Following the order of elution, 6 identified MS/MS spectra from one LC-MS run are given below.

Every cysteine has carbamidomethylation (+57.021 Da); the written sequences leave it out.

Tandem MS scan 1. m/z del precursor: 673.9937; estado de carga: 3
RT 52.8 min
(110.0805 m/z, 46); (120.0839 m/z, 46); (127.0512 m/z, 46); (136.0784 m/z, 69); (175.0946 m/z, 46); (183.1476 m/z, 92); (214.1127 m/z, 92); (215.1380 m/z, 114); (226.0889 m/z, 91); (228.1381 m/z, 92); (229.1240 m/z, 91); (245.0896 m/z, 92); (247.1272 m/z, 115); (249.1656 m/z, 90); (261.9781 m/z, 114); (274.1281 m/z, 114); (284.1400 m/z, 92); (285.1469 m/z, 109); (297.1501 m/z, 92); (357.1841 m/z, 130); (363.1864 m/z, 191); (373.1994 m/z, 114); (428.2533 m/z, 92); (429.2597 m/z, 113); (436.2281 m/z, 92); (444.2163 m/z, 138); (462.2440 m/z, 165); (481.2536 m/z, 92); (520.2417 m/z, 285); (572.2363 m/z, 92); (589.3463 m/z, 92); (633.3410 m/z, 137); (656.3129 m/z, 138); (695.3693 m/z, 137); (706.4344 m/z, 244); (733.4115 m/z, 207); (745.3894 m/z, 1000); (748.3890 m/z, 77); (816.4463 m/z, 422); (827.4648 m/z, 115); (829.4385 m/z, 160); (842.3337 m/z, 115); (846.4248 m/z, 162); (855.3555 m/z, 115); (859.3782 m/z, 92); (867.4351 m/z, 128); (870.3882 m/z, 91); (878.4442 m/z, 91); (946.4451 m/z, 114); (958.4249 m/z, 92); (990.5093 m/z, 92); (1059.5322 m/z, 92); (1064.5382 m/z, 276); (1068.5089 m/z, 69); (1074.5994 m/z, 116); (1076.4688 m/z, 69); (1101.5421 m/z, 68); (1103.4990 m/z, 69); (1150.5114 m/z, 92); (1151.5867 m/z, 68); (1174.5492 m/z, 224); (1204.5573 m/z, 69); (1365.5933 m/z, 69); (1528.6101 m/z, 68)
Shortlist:
1. INEYINVDNEAPWVTDK | 90%
PTMs: none; Error: +0.4 ppm; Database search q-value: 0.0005; Order not shown by the fragments: I1-N2, E3-Y4, I5-V7, D8-E10, P12-V14, T15-K17
Labelled peaks:
(110.0805 m/z, 46) = n/a; (120.0839 m/z, 46) = n/a; (127.0512 m/z, 46) = n/a; (136.0784 m/z, 69) = immonium Y; (175.0946 m/z, 46) = n/a; (183.1476 m/z, 92) = n/a; (214.1127 m/z, 92) = n/a; (215.1380 m/z, 114) = n/a; (226.0889 m/z, 91) = n/a; (228.1381 m/z, 92) = b2; (229.1240 m/z, 91) = n/a; (245.0896 m/z, 92) = n/a; (247.1272 m/z, 115) = n/a; (249.1656 m/z, 90) = n/a; (261.9781 m/z, 114) = n/a; (274.1281 m/z, 114) = n/a; (284.1400 m/z, 92) = n/a; (285.1469 m/z, 109) = n/a; (297.1501 m/z, 92) = n/a; (357.1841 m/z, 130) = n/a; (363.1864 m/z, 191) = y3; (373.1994 m/z, 114) = y6(2+); (428.2533 m/z, 92) = n/a; (429.2597 m/z, 113) = n/a; (436.2281 m/z, 92) = n/a; (444.2163 m/z, 138) = n/a; (462.2440 m/z, 165) = n/a; (481.2536 m/z, 92) = n/a; (520.2417 m/z, 285) = b4; (572.2363 m/z, 92) = n/a; (589.3463 m/z, 92) = n/a; (633.3410 m/z, 137) = n/a; (656.3129 m/z, 138) = n/a; (695.3693 m/z, 137) = n/a; (706.4344 m/z, 244) = n/a; (733.4115 m/z, 207) = n/a; (745.3894 m/z, 1000) = y6; (748.3890 m/z, 77) = n/a; (816.4463 m/z, 422) = n/a; (827.4648 m/z, 115) = n/a; (829.4385 m/z, 160) = n/a; (842.3337 m/z, 115) = n/a; (846.4248 m/z, 162) = b7; (855.3555 m/z, 115) = n/a; (859.3782 m/z, 92) = n/a; (867.4351 m/z, 128) = n/a; (870.3882 m/z, 91) = n/a; (878.4442 m/z, 91) = n/a; (946.4451 m/z, 114) = n/a; (958.4249 m/z, 92) = n/a; (990.5093 m/z, 92) = n/a; (1059.5322 m/z, 92) = n/a; (1064.5382 m/z, 276) = n/a; (1068.5089 m/z, 69) = n/a; (1074.5994 m/z, 116) = n/a; (1076.4688 m/z, 69) = n/a; (1101.5421 m/z, 68) = n/a; (1103.4990 m/z, 69) = n/a; (1150.5114 m/z, 92) = n/a; (1151.5867 m/z, 68) = n/a; (1174.5492 m/z, 224) = y10; (1204.5573 m/z, 69) = b10; (1365.5933 m/z, 69) = n/a; (1528.6101 m/z, 68) = n/a

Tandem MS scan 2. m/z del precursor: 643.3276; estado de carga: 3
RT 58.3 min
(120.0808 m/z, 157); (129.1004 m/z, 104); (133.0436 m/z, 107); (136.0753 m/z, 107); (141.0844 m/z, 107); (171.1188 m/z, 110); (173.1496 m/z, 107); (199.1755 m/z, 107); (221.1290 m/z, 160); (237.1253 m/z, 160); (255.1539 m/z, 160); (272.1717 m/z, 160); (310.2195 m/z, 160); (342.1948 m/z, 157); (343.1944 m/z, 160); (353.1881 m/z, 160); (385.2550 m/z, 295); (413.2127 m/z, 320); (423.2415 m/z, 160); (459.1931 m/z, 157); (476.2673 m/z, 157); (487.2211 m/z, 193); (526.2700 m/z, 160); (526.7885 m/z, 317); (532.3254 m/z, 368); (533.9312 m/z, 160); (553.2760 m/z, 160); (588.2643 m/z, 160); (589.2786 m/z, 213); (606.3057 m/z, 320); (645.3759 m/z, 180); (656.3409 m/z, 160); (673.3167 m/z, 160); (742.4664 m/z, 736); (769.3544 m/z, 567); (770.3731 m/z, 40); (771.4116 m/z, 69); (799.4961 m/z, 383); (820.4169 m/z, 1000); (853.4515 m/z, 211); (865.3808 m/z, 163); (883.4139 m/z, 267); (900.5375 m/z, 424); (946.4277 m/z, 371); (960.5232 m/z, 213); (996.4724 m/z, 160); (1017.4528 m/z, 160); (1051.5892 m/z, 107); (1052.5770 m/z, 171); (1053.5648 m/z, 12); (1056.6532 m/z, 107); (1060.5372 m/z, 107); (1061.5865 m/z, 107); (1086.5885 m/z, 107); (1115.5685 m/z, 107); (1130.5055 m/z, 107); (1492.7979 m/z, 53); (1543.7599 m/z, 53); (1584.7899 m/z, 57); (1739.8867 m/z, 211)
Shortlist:
1. TYQNVYVCTGPLFLPR | 90%
PTMs: only the fixed ones; Error: -2.7 ppm; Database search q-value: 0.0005; Order not shown by the fragments: T1-Y6, V7-C8, P11-L12, P15-R16
Labelled peaks:
(120.0808 m/z, 157) = immonium F; (129.1004 m/z, 104) = n/a; (133.0436 m/z, 107) = immonium C(cam); (136.0753 m/z, 107) = immonium Y; (141.0844 m/z, 107) = n/a; (171.1188 m/z, 110) = n/a; (173.1496 m/z, 107) = n/a; (199.1755 m/z, 107) = n/a; (221.1290 m/z, 160) = n/a; (237.1253 m/z, 160) = a2; (255.1539 m/z, 160) = n/a; (272.1717 m/z, 160) = y2; (310.2195 m/z, 160) = n/a; (342.1948 m/z, 157) = n/a; (343.1944 m/z, 160) = n/a; (353.1881 m/z, 160) = n/a; (385.2550 m/z, 295) = y3; (413.2127 m/z, 320) = n/a; (423.2415 m/z, 160) = n/a; (459.1931 m/z, 157) = n/a; (476.2673 m/z, 157) = n/a; (487.2211 m/z, 193) = n/a; (526.2700 m/z, 160) = n/a; (526.7885 m/z, 317) = n/a; (532.3254 m/z, 368) = y4; (533.9312 m/z, 160) = n/a; (553.2760 m/z, 160) = n/a; (588.2643 m/z, 160) = n/a; (589.2786 m/z, 213) = n/a; (606.3057 m/z, 320) = n/a; (645.3759 m/z, 180) = n/a; (656.3409 m/z, 160) = n/a; (673.3167 m/z, 160) = n/a; (742.4664 m/z, 736) = y6; (769.3544 m/z, 567) = b6; (770.3731 m/z, 40) = n/a; (771.4116 m/z, 69) = n/a; (799.4961 m/z, 383) = y7; (820.4169 m/z, 1000) = n/a; (853.4515 m/z, 211) = n/a; (865.3808 m/z, 163) = n/a; (883.4139 m/z, 267) = n/a; (900.5375 m/z, 424) = y8; (946.4277 m/z, 371) = n/a; (960.5232 m/z, 213) = n/a; (996.4724 m/z, 160) = n/a; (1017.4528 m/z, 160) = n/a; (1051.5892 m/z, 107) = n/a; (1052.5770 m/z, 171) = n/a; (1053.5648 m/z, 12) = n/a; (1056.6532 m/z, 107) = n/a; (1060.5372 m/z, 107) = n/a; (1061.5865 m/z, 107) = n/a; (1086.5885 m/z, 107) = n/a; (1115.5685 m/z, 107) = n/a; (1130.5055 m/z, 107) = n/a; (1492.7979 m/z, 53) = n/a; (1543.7599 m/z, 53) = n/a; (1584.7899 m/z, 57) = n/a; (1739.8867 m/z, 211) = n/a

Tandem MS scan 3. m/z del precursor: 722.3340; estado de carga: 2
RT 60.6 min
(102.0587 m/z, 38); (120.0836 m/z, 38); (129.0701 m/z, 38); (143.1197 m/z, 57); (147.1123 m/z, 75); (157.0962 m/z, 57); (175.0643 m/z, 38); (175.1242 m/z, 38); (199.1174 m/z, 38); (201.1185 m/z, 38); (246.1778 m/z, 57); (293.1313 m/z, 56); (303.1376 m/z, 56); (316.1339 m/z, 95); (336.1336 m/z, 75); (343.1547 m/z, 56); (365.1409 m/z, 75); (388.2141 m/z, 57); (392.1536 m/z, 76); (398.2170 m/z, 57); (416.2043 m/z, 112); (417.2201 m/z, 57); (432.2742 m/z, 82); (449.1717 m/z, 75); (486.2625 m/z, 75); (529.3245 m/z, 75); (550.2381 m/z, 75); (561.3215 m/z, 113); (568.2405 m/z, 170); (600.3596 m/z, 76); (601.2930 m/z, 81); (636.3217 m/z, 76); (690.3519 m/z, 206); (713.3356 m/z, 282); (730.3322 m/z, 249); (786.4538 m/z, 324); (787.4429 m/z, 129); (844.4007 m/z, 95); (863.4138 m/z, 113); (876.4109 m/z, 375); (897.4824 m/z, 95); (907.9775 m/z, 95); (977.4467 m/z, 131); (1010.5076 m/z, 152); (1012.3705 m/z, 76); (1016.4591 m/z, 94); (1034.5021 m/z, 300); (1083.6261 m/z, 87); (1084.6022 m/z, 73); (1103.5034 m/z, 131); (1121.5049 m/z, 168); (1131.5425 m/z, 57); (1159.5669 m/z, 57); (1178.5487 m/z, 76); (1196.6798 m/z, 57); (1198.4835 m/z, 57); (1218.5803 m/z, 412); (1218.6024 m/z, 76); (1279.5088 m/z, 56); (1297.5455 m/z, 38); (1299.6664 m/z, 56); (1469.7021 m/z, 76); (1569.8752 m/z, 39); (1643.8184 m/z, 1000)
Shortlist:
1. [Gln->pyro-Glu]-QNPSGTWEEWVK | 90%
PTMs: cyclisation to pyroglutamate on the N-terminus; Error: +4.7 ppm; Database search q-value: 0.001; Order not shown by the fragments: Q1-N2, G5-T6, E8-W10
Labelled peaks:
(102.0587 m/z, 38) = n/a; (120.0836 m/z, 38) = n/a; (129.0701 m/z, 38) = n/a; (143.1197 m/z, 57) = n/a; (147.1123 m/z, 75) = y1; (157.0962 m/z, 57) = n/a; (175.0643 m/z, 38) = n/a; (175.1242 m/z, 38) = n/a; (199.1174 m/z, 38) = n/a; (201.1185 m/z, 38) = n/a; (246.1778 m/z, 57) = y2; (293.1313 m/z, 56) = n/a; (303.1376 m/z, 56) = n/a; (316.1339 m/z, 95) = n/a; (336.1336 m/z, 75) = n/a; (343.1547 m/z, 56) = n/a; (365.1409 m/z, 75) = n/a; (388.2141 m/z, 57) = n/a; (392.1536 m/z, 76) = b4-H2O; (398.2170 m/z, 57) = n/a; (416.2043 m/z, 112) = n/a; (417.2201 m/z, 57) = n/a; (432.2742 m/z, 82) = n/a; (449.1717 m/z, 75) = b5-H2O; (486.2625 m/z, 75) = n/a; (529.3245 m/z, 75) = n/a; (550.2381 m/z, 75) = n/a; (561.3215 m/z, 113) = n/a; (568.2405 m/z, 170) = b6; (600.3596 m/z, 76) = n/a; (601.2930 m/z, 81) = n/a; (636.3217 m/z, 76) = n/a; (690.3519 m/z, 206) = y5; (713.3356 m/z, 282) = parent-H2O(2+); (730.3322 m/z, 249) = n/a; (786.4538 m/z, 324) = n/a; (787.4429 m/z, 129) = n/a; (844.4007 m/z, 95) = n/a; (863.4138 m/z, 113) = n/a; (876.4109 m/z, 375) = y6; (897.4824 m/z, 95) = n/a; (907.9775 m/z, 95) = n/a; (977.4467 m/z, 131) = n/a; (1010.5076 m/z, 152) = n/a; (1012.3705 m/z, 76) = n/a; (1016.4591 m/z, 94) = n/a; (1034.5021 m/z, 300) = y8; (1083.6261 m/z, 87) = n/a; (1084.6022 m/z, 73) = n/a; (1103.5034 m/z, 131) = y9-H2O; (1121.5049 m/z, 168) = y9; (1131.5425 m/z, 57) = n/a; (1159.5669 m/z, 57) = n/a; (1178.5487 m/z, 76) = n/a; (1196.6798 m/z, 57) = n/a; (1198.4835 m/z, 57) = b10; (1218.5803 m/z, 412) = y10; (1218.6024 m/z, 76) = n/a; (1279.5088 m/z, 56) = n/a; (1297.5455 m/z, 38) = b11; (1299.6664 m/z, 56) = n/a; (1469.7021 m/z, 76) = n/a; (1569.8752 m/z, 39) = n/a; (1643.8184 m/z, 1000) = n/a

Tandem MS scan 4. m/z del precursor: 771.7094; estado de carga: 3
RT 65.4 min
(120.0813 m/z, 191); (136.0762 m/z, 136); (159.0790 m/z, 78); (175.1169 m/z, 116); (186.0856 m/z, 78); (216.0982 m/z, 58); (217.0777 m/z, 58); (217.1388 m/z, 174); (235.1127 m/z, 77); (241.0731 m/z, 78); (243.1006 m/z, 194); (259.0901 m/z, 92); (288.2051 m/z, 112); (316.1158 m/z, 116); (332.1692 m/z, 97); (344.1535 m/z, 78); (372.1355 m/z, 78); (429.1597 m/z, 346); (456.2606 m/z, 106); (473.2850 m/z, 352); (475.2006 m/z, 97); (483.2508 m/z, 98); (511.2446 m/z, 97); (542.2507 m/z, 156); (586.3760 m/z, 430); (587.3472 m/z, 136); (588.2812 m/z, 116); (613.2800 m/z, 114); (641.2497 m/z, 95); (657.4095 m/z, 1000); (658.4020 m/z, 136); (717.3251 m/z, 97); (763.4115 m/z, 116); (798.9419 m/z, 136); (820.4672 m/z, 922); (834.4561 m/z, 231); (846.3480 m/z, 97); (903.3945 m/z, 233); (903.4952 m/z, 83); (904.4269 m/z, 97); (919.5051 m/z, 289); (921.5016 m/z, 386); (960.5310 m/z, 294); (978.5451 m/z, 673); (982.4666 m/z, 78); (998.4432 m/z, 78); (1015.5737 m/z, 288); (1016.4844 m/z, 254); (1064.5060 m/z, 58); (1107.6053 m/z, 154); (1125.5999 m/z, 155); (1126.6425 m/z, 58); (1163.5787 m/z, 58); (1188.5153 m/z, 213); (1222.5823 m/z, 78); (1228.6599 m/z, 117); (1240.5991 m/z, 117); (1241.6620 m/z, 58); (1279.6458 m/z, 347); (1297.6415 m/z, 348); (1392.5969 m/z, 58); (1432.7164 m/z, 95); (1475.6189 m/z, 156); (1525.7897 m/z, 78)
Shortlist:
1. IMSAGQEEGIGDFGTYALNALR | 99%
PTMs: none; Error: -1.9 ppm; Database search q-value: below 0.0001; Order not shown by the fragments: I1-S3, A4-Q6, E8-G9, G11-D12, N19-A20
Labelled peaks:
(120.0813 m/z, 191) = immonium F; (136.0762 m/z, 136) = immonium Y; (159.0790 m/z, 78) = n/a; (175.1169 m/z, 116) = y1; (186.0856 m/z, 78) = int. GQ; (216.0982 m/z, 58) = int. SAG; (217.0777 m/z, 58) = n/a; (217.1388 m/z, 174) = a2; (235.1127 m/z, 77) = n/a; (241.0731 m/z, 78) = n/a; (243.1006 m/z, 194) = n/a; (259.0901 m/z, 92) = n/a; (288.2051 m/z, 112) = y2; (316.1158 m/z, 116) = int. EEG; (332.1692 m/z, 97) = b3; (344.1535 m/z, 78) = n/a; (372.1355 m/z, 78) = n/a; (429.1597 m/z, 346) = n/a; (456.2606 m/z, 106) = y4-NH3; (473.2850 m/z, 352) = y4; (475.2006 m/z, 97) = n/a; (483.2508 m/z, 98) = n/a; (511.2446 m/z, 97) = n/a; (542.2507 m/z, 156) = n/a; (586.3760 m/z, 430) = y5; (587.3472 m/z, 136) = n/a; (588.2812 m/z, 116) = b6; (613.2800 m/z, 114) = n/a; (641.2497 m/z, 95) = n/a; (657.4095 m/z, 1000) = y6; (658.4020 m/z, 136) = n/a; (717.3251 m/z, 97) = b7; (763.4115 m/z, 116) = n/a; (798.9419 m/z, 136) = n/a; (820.4672 m/z, 922) = y7; (834.4561 m/z, 231) = n/a; (846.3480 m/z, 97) = n/a; (903.3945 m/z, 233) = b9; (903.4952 m/z, 83) = y8-H2O; (904.4269 m/z, 97) = n/a; (919.5051 m/z, 289) = n/a; (921.5016 m/z, 386) = y8; (960.5310 m/z, 294) = y9-H2O; (978.5451 m/z, 673) = y9; (982.4666 m/z, 78) = y19-H2O(2+); (998.4432 m/z, 78) = b10-H2O; (1015.5737 m/z, 288) = n/a; (1016.4844 m/z, 254) = b10; (1064.5060 m/z, 58) = n/a; (1107.6053 m/z, 154) = y10-H2O; (1125.5999 m/z, 155) = y10; (1126.6425 m/z, 58) = n/a; (1163.5787 m/z, 58) = n/a; (1188.5153 m/z, 213) = b12; (1222.5823 m/z, 78) = n/a; (1228.6599 m/z, 117) = n/a; (1240.5991 m/z, 117) = n/a; (1241.6620 m/z, 58) = n/a; (1279.6458 m/z, 347) = y12-H2O; (1297.6415 m/z, 348) = y12; (1392.5969 m/z, 58) = b14; (1432.7164 m/z, 95) = n/a; (1475.6189 m/z, 156) = b15-H2O; (1525.7897 m/z, 78) = n/a

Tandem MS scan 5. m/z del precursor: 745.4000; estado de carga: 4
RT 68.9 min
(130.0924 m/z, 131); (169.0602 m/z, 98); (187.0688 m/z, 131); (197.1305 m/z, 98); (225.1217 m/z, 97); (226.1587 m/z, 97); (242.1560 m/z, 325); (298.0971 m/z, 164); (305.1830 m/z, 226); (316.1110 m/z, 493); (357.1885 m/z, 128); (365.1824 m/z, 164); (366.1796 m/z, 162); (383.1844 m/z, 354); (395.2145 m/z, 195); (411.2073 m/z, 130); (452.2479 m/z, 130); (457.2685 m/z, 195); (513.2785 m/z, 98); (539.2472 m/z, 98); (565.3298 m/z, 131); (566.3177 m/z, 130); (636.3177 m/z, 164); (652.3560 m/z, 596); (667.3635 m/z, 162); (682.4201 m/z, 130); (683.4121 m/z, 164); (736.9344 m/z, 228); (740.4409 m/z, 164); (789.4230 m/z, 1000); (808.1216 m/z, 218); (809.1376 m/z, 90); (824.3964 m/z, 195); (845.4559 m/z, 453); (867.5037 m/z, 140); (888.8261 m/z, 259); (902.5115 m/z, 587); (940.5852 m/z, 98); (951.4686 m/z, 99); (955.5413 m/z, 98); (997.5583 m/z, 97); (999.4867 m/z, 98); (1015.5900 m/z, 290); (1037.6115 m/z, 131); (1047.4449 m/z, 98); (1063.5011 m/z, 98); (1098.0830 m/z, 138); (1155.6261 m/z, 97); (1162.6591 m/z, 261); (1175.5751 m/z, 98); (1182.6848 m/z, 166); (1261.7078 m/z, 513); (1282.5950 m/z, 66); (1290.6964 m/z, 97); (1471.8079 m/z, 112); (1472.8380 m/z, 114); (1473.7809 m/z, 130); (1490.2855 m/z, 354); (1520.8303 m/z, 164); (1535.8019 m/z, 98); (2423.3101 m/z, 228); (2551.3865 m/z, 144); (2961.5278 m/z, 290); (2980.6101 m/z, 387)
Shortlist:
1. EGEIQLDLHSCPKPIVFIIHSFLSAK | 90%
PTMs: only the fixed ones; Error: -0.9 ppm; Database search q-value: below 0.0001; Order not shown by the fragments: E1-G2, I4-Q5, L6-C11, P12-I15, F22-L23, S24-K26
Labelled peaks:
(130.0924 m/z, 131) = n/a; (169.0602 m/z, 98) = b2-H2O; (187.0688 m/z, 131) = b2; (197.1305 m/z, 98) = n/a; (225.1217 m/z, 97) = n/a; (226.1587 m/z, 97) = n/a; (242.1560 m/z, 325) = n/a; (298.0971 m/z, 164) = n/a; (305.1830 m/z, 226) = y3; (316.1110 m/z, 493) = b3; (357.1885 m/z, 128) = n/a; (365.1824 m/z, 164) = n/a; (366.1796 m/z, 162) = n/a; (383.1844 m/z, 354) = n/a; (395.2145 m/z, 195) = y7(2+); (411.2073 m/z, 130) = n/a; (452.2479 m/z, 130) = n/a; (457.2685 m/z, 195) = n/a; (513.2785 m/z, 98) = n/a; (539.2472 m/z, 98) = b5-H2O; (565.3298 m/z, 131) = y5; (566.3177 m/z, 130) = n/a; (636.3177 m/z, 164) = n/a; (652.3560 m/z, 596) = y6; (667.3635 m/z, 162) = n/a; (682.4201 m/z, 130) = n/a; (683.4121 m/z, 164) = n/a; (736.9344 m/z, 228) = n/a; (740.4409 m/z, 164) = n/a; (789.4230 m/z, 1000) = y7; (808.1216 m/z, 218) = y21(3+); (809.1376 m/z, 90) = n/a; (824.3964 m/z, 195) = n/a; (845.4559 m/z, 453) = n/a; (867.5037 m/z, 140) = n/a; (888.8261 m/z, 259) = n/a; (902.5115 m/z, 587) = y8; (940.5852 m/z, 98) = n/a; (951.4686 m/z, 99) = n/a; (955.5413 m/z, 98) = n/a; (997.5583 m/z, 97) = n/a; (999.4867 m/z, 98) = n/a; (1015.5900 m/z, 290) = y9; (1037.6115 m/z, 131) = n/a; (1047.4449 m/z, 98) = n/a; (1063.5011 m/z, 98) = n/a; (1098.0830 m/z, 138) = n/a; (1155.6261 m/z, 97) = n/a; (1162.6591 m/z, 261) = y10; (1175.5751 m/z, 98) = n/a; (1182.6848 m/z, 166) = n/a; (1261.7078 m/z, 513) = y11; (1282.5950 m/z, 66) = b11; (1290.6964 m/z, 97) = n/a; (1471.8079 m/z, 112) = n/a; (1472.8380 m/z, 114) = n/a; (1473.7809 m/z, 130) = n/a; (1490.2855 m/z, 354) = n/a; (1520.8303 m/z, 164) = n/a; (1535.8019 m/z, 98) = n/a; (2423.3101 m/z, 228) = n/a; (2551.3865 m/z, 144) = n/a; (2961.5278 m/z, 290) = n/a; (2980.6101 m/z, 387) = n/a

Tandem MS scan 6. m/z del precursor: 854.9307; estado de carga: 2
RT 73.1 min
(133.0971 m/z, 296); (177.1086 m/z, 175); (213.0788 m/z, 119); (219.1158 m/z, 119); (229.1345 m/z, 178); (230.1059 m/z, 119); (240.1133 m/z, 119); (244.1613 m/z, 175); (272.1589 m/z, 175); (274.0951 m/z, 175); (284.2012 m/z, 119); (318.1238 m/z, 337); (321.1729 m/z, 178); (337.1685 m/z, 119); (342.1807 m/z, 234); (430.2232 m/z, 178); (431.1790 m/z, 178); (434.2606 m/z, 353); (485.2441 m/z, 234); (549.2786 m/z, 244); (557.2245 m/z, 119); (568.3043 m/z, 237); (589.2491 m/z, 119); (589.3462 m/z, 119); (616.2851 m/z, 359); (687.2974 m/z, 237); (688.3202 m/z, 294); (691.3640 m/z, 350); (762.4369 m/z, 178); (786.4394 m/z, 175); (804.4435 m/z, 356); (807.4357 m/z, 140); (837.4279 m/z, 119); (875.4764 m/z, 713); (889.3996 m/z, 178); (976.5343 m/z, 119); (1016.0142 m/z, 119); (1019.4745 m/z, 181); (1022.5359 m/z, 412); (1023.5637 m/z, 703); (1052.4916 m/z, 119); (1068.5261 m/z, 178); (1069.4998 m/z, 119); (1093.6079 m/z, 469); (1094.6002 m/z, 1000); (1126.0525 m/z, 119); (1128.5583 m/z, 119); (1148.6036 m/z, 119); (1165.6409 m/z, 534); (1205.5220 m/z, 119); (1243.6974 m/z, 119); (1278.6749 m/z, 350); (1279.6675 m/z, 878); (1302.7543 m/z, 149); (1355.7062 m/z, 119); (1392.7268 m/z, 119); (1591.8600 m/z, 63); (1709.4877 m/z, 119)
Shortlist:
1. DAMLNAAFALAADISSK | 99%
PTMs: none; Error: -1.9 ppm; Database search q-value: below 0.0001; Order not shown by the fragments: D1-L4, N5-A6, S15-K17
Labelled peaks:
(133.0971 m/z, 296) = n/a; (177.1086 m/z, 175) = n/a; (213.0788 m/z, 119) = n/a; (219.1158 m/z, 119) = n/a; (229.1345 m/z, 178) = n/a; (230.1059 m/z, 119) = n/a; (240.1133 m/z, 119) = n/a; (244.1613 m/z, 175) = n/a; (272.1589 m/z, 175) = n/a; (274.0951 m/z, 175) = n/a; (284.2012 m/z, 119) = n/a; (318.1238 m/z, 337) = n/a; (321.1729 m/z, 178) = y3; (337.1685 m/z, 119) = n/a; (342.1807 m/z, 234) = n/a; (430.2232 m/z, 178) = n/a; (431.1790 m/z, 178) = n/a; (434.2606 m/z, 353) = y4; (485.2441 m/z, 234) = n/a; (549.2786 m/z, 244) = y5; (557.2245 m/z, 119) = n/a; (568.3043 m/z, 237) = n/a; (589.2491 m/z, 119) = n/a; (589.3462 m/z, 119) = n/a; (616.2851 m/z, 359) = b6; (687.2974 m/z, 237) = n/a; (688.3202 m/z, 294) = n/a; (691.3640 m/z, 350) = y7; (762.4369 m/z, 178) = n/a; (786.4394 m/z, 175) = y8-H2O; (804.4435 m/z, 356) = y8; (807.4357 m/z, 140) = n/a; (837.4279 m/z, 119) = n/a; (875.4764 m/z, 713) = y9; (889.3996 m/z, 178) = n/a; (976.5343 m/z, 119) = n/a; (1016.0142 m/z, 119) = n/a; (1019.4745 m/z, 181) = n/a; (1022.5359 m/z, 412) = y10; (1023.5637 m/z, 703) = n/a; (1052.4916 m/z, 119) = n/a; (1068.5261 m/z, 178) = n/a; (1069.4998 m/z, 119) = n/a; (1093.6079 m/z, 469) = y11; (1094.6002 m/z, 1000) = n/a; (1126.0525 m/z, 119) = n/a; (1128.5583 m/z, 119) = n/a; (1148.6036 m/z, 119) = n/a; (1165.6409 m/z, 534) = n/a; (1205.5220 m/z, 119) = n/a; (1243.6974 m/z, 119) = n/a; (1278.6749 m/z, 350) = y13; (1279.6675 m/z, 878) = n/a; (1302.7543 m/z, 149) = n/a; (1355.7062 m/z, 119) = n/a; (1392.7268 m/z, 119) = n/a; (1591.8600 m/z, 63) = n/a; (1709.4877 m/z, 119) = n/a

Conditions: Enzyme: trypsin.